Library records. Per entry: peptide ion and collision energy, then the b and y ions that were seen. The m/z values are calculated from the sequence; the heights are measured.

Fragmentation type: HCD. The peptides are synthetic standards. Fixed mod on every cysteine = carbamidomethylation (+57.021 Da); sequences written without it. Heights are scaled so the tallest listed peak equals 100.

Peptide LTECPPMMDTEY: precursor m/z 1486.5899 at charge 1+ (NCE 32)
215.139 3% = b(2)
504.212 3% = b(4)
601.265 3% = b(5)
829.358 4% = b(7)
886.332 7% = y(7)
960.399 4% = b(8)
983.385 100% = y(8)

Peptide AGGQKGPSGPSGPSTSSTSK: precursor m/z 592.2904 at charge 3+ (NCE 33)
129.066 14% = b(2)
147.113 3% = y(1)
186.087 11% = b(3)
234.145 7% = y(2)
314.146 14% = b(4)
335.193 5% = y(3)
370.688 5% = b(9)++
397.698 62% = y(8)++
419.214 4% = b(10)++
422.225 9% = y(4)
426.209 12% = y(9)++
442.241 5% = b(5)
462.730 6% = b(11)++
491.241 6% = b(12)++
499.262 12% = b(6)
509.257 23% = y(5)
518.251 40% = y(11)++
546.762 10% = y(12)++
596.315 3% = b(7)
610.304 23% = y(6)
638.804 3% = y(14)++
667.315 8% = y(15)++
683.347 20% = b(8)
697.336 39% = y(7)
731.363 15% = y(16)++
740.369 69% = b(9)
794.389 100% = y(8)
795.392 37% = y(17)++
823.903 11% = y(18)++
851.411 54% = y(9)
852.413 39% = y(19)++
924.453 13% = b(11)
938.443 48% = y(10)
981.475 18% = b(12)
1035.495 6% = y(11)
1092.517 5% = y(12)
1179.549 2% = y(13)
1333.623 5% = y(15)

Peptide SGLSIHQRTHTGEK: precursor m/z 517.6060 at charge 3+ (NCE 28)
145.061 7% = b(2)
147.113 14% = y(1)
258.145 10% = b(3)
345.177 5% = b(4)
414.720 6% = y(7)++
434.225 5% = y(4)
440.243 8% = b(8)++
478.749 11% = y(8)++
547.279 32% = y(9)++
595.320 9% = b(6)
603.821 31% = y(10)++
638.331 14% = b(12)++
647.337 100% = y(11)++
702.853 31% = b(13)++
703.879 27% = y(12)++
732.389 18% = y(13)++

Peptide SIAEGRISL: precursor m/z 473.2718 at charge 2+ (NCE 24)
132.102 17% = y(1)
201.123 29% = b(2)
219.134 3% = y(2)
272.160 6% = b(3)
307.666 1% = b(6)++
337.695 1% = y(6)++
364.208 1% = b(7)++
373.214 9% = y(7)++
401.203 2% = b(4)
407.725 1% = b(8)++
429.756 2% = y(8)++
488.319 1% = y(4)
545.341 15% = y(5)
614.326 2% = b(6)
674.383 17% = y(6)
727.410 4% = b(7)
745.420 100% = y(7)
814.442 4% = b(8)
858.504 1% = y(8)

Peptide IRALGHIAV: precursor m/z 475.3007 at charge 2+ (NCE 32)
118.086 3% = y(1)
189.123 8% = y(2)
270.192 1% = b(2)
302.207 1% = y(3)
324.701 94% = b(6)++
341.230 1% = b(3)
381.243 25% = b(7)++
416.761 20% = b(8)++
454.314 2% = b(4)
511.335 18% = b(5)
648.394 100% = b(6)
761.478 5% = b(7)

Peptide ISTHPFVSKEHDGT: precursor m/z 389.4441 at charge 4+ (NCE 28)
120.066 31% = y(1)
177.087 11% = y(2)
201.123 5% = b(2)
343.659 3% = y(6)++
372.849 9% = y(10)+++
387.175 14% = y(7)++
418.535 35% = y(11)+++
429.173 22% = y(4)
436.709 5% = y(8)++
439.230 2% = b(4)
452.218 10% = y(12)+++
460.230 3% = b(12)+++
479.237 3% = b(13)+++
481.228 28% = y(13)+++
510.243 18% = y(9)++
558.215 15% = y(5)
558.770 100% = y(10)++
627.299 23% = y(11)++
686.310 14% = y(6)
773.342 53% = y(7)
872.411 30% = y(8)
1019.479 17% = y(9)
1116.532 9% = y(10)